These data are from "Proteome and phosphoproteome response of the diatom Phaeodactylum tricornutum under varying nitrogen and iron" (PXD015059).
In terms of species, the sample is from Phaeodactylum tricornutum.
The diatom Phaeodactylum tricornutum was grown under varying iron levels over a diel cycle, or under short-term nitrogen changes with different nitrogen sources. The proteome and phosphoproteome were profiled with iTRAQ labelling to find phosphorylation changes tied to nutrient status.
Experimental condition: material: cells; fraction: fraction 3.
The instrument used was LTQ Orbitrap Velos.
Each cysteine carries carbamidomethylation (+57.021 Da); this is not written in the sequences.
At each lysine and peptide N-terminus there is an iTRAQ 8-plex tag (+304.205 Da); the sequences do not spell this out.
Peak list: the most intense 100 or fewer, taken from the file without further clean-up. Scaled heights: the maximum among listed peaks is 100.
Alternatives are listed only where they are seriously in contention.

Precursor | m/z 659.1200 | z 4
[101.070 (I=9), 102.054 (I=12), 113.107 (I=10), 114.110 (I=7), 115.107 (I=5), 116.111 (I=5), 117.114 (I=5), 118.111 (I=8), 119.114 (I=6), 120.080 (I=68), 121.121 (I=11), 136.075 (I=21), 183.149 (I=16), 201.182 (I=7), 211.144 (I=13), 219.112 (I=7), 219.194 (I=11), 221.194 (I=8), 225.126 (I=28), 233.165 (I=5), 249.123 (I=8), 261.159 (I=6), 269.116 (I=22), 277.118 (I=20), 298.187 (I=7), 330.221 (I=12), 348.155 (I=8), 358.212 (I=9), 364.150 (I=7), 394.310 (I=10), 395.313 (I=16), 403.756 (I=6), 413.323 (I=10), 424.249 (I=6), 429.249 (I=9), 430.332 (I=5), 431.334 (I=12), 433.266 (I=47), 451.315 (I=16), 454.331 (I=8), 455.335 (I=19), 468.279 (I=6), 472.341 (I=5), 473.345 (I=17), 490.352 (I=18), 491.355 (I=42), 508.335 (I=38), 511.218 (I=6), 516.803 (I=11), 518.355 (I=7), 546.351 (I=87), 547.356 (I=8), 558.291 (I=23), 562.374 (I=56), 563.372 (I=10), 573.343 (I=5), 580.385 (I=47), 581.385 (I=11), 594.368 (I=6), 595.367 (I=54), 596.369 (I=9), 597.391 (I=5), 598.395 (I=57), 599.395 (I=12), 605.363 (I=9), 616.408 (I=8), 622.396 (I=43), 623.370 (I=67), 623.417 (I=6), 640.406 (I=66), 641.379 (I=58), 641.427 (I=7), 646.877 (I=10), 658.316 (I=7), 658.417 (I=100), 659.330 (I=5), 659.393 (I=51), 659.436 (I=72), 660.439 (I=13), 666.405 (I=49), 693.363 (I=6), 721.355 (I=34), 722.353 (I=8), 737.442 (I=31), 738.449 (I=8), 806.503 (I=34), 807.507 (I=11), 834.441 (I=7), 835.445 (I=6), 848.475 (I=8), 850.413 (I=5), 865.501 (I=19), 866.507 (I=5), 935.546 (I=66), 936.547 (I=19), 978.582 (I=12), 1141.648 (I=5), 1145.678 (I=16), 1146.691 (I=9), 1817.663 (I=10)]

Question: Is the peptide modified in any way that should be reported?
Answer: No modifications to list.

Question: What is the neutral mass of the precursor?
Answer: Mass (neutral) 2632.451 Da, computed as (m/z − 1.00728) × 4.

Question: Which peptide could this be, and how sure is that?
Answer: QILFEPLFAEYIQAASGK [99%]

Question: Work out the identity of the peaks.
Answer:
451.32: y1 +K
508.34: y2 +G
595.37: y3 +S
298.19: y3^2
666.41: y4 +A
737.44: y5 +A
865.50: y6 +Q
978.58: y7 +I
1141.65: y8 +Y
433.27: b1 +Q
546.35: b2 +I
806.50: b4 +LF
935.55: b5 +E
1145.68: b7 +PL
848.48: y6-17
424.25: y6-18^2
641.43: b3-18
518.36: a2
348.16: FAE internal
358.21: PLF internal
364.15: AEY internal
429.25: PLFA internal
511.22: FAEY internal
558.29: PLFAE internal
721.36: PLFAEY internal
101.07: immonium Q
102.05: immonium E
136.08: immonium Y
113.11: reporter
114.11: reporter
115.11: reporter
116.11: reporter
117.11: reporter
118.11: reporter
119.11: reporter
121.12: reporter
547.36: b2 M+1
596.37: y3 M+1
722.35: PLFAEY internal M+1
738.45: y5 M+1
807.51: b4 M+1
866.51: y6 M+1
936.55: b5 M+1
1146.69: b7 M+1